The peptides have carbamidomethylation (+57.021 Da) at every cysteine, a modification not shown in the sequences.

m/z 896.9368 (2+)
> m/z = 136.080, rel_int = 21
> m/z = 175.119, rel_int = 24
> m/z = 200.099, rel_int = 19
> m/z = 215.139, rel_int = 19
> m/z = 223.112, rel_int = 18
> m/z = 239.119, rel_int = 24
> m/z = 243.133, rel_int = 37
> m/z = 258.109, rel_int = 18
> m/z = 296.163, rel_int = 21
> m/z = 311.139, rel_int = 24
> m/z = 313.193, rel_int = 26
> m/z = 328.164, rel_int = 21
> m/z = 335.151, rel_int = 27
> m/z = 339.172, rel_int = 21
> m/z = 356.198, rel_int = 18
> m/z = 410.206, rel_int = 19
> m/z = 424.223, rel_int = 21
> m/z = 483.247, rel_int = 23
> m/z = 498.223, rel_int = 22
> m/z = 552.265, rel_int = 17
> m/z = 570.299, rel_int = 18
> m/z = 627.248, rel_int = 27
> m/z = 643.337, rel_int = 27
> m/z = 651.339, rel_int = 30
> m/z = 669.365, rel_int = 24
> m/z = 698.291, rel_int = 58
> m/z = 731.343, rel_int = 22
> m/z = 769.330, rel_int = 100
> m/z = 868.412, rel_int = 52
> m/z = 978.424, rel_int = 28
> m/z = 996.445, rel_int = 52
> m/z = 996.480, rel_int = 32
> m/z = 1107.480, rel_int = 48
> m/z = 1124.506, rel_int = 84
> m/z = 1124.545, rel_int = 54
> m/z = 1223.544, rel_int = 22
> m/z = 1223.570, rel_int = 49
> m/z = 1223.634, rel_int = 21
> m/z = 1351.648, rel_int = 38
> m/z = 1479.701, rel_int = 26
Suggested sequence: ELAQQVQQVAAEYCR 0.99
Mods: only the fixed ones
Elemental formula: C75H121N23O26S
From protein: Probable ATP-dependent RNA helicase DDX5 (Ddx5, Q61656)
Position in protein: 178-192
Stretches of unproven order: E1-L2
Fragment ions: y1 (175.119); a2 (215.139); b2 (243.133); b3-H2O (296.163); int AQQ (328.164); y2 (335.151); b4-H2O (424.223); y3 (498.223); b5 (570.299); y4 (627.248); b6-H2O (651.339); b6 (669.365); y5 (698.291); y12-H2O^2 (731.343); y6 (769.330); y7 (868.412); y8 (996.445); y9-NH3 (1107.480); y9 (1124.506); y10 (1223.570); y11 (1351.648); y12 (1479.701)

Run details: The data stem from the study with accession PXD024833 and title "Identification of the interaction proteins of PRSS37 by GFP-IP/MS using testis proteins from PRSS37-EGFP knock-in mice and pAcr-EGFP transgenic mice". Sample from Mus musculus. Experimental condition: material: testis; genotype: pAcr-EGFP transgenic; extract: anti-GFP immunoprecipitation. Proteolysis was carried out with trypsin. Instrument of acquisition: TripleTOF 5600.